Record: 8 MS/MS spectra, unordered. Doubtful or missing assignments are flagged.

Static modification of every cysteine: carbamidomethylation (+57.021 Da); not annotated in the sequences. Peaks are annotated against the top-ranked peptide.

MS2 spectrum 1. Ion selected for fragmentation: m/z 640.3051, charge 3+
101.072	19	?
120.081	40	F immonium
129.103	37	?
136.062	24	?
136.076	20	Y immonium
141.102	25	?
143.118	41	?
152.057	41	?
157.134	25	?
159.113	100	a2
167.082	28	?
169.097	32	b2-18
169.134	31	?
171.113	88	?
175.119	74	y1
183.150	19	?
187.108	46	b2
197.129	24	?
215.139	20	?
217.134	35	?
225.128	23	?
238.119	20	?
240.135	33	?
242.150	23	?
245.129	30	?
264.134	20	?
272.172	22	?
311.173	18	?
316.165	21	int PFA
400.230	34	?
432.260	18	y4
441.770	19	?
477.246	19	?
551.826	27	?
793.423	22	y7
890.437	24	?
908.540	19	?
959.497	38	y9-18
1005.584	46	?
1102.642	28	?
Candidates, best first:
- SVGTPFATT(ph)PSPTYSVAR, 35%
- SVGTPFAT(ph)TPSPTYSVAR, 10%
- SVGT(ph)PFATTPSPTYSVAR, 5%
- SVGTPFATTPS(ph)PTYSVAR, 5%
The peaks do not settle the modification site.

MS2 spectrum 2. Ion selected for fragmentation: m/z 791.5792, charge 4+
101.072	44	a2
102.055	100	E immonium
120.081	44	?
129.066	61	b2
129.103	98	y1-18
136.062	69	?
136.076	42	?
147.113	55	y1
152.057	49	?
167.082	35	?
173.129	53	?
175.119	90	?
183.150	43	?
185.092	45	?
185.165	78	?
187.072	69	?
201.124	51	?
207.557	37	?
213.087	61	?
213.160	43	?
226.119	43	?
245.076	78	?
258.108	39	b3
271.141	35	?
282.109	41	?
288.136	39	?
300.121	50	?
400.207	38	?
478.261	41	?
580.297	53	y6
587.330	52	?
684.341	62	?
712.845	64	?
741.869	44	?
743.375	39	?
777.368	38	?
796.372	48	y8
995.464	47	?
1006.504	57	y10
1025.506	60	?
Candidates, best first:
- AGEDEDTT(ph)VPDDASIRSHT(ph)PLTDSTASSK, 10%
- AGEDEDTTVPDDAS(ph)IRSHT(ph)PLTDSTASSK, 10%
- AGEDEDTT(ph)VPDDAS(ph)IRSHTPLTDSTASSK, 5%
- AGEDEDT(ph)TVPDDASIRSHT(ph)PLTDSTASSK, 5%
The peaks do not settle the modification site.

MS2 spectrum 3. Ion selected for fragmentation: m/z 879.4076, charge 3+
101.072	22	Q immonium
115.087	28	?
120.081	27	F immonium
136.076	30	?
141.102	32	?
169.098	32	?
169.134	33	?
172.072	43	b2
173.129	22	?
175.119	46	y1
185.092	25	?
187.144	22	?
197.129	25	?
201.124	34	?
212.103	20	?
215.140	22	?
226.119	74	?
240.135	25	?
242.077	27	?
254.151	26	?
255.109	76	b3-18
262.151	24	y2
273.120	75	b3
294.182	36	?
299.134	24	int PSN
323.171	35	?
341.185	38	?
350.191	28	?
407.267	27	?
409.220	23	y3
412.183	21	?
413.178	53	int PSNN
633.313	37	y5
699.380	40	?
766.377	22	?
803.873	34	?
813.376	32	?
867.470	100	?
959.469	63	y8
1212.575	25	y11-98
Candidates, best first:
- GNTLASIASVPSNNPSS(ph)PTQSHFSR, 65%
- GNTLASIASVPSNNPS(ph)SPTQSHFSR, 15%
The peaks do not settle the modification site.

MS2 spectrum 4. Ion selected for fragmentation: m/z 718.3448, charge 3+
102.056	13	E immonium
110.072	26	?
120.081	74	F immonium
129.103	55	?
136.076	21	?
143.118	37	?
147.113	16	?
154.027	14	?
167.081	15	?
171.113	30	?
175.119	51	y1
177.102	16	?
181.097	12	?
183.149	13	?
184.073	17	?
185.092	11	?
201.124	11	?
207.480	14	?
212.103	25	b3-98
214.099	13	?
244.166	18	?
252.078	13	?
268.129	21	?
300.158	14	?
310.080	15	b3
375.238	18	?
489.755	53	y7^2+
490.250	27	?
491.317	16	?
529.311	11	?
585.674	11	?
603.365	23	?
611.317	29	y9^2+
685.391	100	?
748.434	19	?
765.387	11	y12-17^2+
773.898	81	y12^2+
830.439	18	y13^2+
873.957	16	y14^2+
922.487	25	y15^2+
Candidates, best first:
- AGT(ph)PSLPLDKDEREEFLR, 90%
Explained intensity: 40%; Protein: Kinesin heavy chain (kin, P48467); Location: 425-442

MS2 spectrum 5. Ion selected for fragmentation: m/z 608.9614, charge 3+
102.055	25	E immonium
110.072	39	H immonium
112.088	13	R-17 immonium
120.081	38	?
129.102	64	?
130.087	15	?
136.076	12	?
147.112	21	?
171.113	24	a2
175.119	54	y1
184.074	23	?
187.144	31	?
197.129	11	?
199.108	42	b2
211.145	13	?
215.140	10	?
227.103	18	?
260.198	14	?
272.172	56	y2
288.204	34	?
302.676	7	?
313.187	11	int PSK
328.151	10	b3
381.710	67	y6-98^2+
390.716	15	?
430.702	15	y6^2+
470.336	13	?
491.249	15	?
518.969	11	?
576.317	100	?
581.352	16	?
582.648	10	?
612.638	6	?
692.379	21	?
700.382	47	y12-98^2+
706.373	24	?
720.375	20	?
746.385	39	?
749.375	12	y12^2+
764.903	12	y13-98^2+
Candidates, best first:
- TPEPSKLPDHRQS(ph)PR, 80%
- TPEPS(ph)KLPDHRQSPR, 10%
The peaks do not settle the modification site.
Protein: non-specific serine/threonine protein kinase (stk-57, V5IM78); Location: 41-55

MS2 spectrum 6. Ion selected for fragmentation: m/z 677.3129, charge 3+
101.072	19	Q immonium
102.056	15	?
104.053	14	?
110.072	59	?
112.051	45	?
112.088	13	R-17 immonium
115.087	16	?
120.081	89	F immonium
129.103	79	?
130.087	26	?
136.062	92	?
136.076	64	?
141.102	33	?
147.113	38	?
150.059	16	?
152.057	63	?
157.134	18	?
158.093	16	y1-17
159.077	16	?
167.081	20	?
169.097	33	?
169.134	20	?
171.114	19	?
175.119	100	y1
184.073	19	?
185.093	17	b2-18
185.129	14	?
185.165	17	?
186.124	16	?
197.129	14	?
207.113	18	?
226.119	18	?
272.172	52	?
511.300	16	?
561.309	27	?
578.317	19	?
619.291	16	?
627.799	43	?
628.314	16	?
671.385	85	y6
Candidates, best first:
- TTGDSQPSFAS(ph)SLPASQLR, 35%
- TTGDSQPSFASS(ph)LPASQLR, 15%
The peaks do not settle the modification site.

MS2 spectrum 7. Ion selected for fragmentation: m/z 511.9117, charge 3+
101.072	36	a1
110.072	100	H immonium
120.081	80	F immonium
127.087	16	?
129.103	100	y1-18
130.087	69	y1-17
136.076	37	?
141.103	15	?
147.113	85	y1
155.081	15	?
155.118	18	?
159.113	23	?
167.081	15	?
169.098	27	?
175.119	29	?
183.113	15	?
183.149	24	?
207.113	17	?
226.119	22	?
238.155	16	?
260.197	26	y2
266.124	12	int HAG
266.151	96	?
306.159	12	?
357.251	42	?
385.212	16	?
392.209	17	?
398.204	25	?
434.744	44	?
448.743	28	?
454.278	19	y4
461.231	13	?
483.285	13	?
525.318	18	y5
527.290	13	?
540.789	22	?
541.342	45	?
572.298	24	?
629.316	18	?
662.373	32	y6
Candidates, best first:
- QS(ph)LTSFQHAGHLK, 45%
- QSLT(ph)SFQHAGHLK, 20%
- QSLTS(ph)FQHAGHLK, 20%
The peaks do not settle the modification site.
Protein: NADP-specific glutamate dehydrogenase (gdh, P00369); Location: 279-291

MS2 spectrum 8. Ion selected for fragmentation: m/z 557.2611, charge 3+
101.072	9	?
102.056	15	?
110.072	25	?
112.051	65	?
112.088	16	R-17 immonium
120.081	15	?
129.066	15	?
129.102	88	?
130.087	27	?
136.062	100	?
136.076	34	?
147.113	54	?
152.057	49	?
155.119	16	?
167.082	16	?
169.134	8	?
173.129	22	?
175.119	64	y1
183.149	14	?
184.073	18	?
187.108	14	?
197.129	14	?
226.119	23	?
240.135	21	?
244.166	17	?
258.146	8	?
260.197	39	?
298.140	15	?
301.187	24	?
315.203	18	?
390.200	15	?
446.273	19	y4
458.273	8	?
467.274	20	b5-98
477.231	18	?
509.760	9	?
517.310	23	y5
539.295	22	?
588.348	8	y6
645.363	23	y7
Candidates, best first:
- ARGS(ph)ISNDGSGAATGIR, 65%
- ARGSIS(ph)NDGSGAATGIR, 15%
- ARGSISNDGS(ph)GAATGIR, 10%
The peaks do not settle the modification site.
Protein: C6 finger domain-containing protein (NCU01243, Q7S783); Location: 287-303

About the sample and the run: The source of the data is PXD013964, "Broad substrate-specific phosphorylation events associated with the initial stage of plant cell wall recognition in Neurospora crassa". Source organism: Neurospora crassa. The proteins underwent trypsin digestion. Acquisition was done on Q Exactive.